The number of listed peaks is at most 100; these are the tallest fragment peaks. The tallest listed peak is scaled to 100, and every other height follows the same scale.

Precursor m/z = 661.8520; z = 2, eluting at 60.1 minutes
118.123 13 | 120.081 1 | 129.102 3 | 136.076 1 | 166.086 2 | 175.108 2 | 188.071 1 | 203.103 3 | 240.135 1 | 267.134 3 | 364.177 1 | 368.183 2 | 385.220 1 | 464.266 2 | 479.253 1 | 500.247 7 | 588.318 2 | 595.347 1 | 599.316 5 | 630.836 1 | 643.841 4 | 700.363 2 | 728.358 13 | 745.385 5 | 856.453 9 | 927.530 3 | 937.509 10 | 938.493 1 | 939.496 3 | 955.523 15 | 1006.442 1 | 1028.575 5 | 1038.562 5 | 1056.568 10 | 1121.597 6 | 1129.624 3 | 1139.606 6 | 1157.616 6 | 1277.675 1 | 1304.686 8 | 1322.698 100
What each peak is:
166.086 → y1
267.134 → y2
368.183 → y3
595.347 → y5
938.493 → y8
385.220 → b3
500.247 → b4
599.316 → b5
728.358 → b6
856.453 → b7
955.523 → b8
1056.568 → b9
1157.616 → b10
937.509 → b8-18
1038.562 → b9-18
1139.606 → b10-18
700.363 → a6
927.530 → a8
1028.575 → a9
1129.624 → a10
1322.698 → precursor
120.081 → Imm-F
Sequences that fit:
#1 REVDVEKVTTF, probability 99%
Modified residues: none
Formula: C58H95N15O20
Calculated monoisotopic mass: 1321.6878 Da
Precursor mass error: +1.3 ppm
Matched intensity: 78%
Cleavages seen: 8 of 10
Stretches of unproven order: R1-V3

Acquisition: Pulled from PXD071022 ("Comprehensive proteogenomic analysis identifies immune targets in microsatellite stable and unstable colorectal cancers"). Sample: Homo sapiens. Sample conditions: material: primary tumor tissue (sigmoid colon); clinical group: colon adenocarcinoma; extract: HLA class I peptides (W6/32 immunoprecipitation). Sample preparation did not include digestion with a protease. Mass spectrometer: Orbitrap Ascend.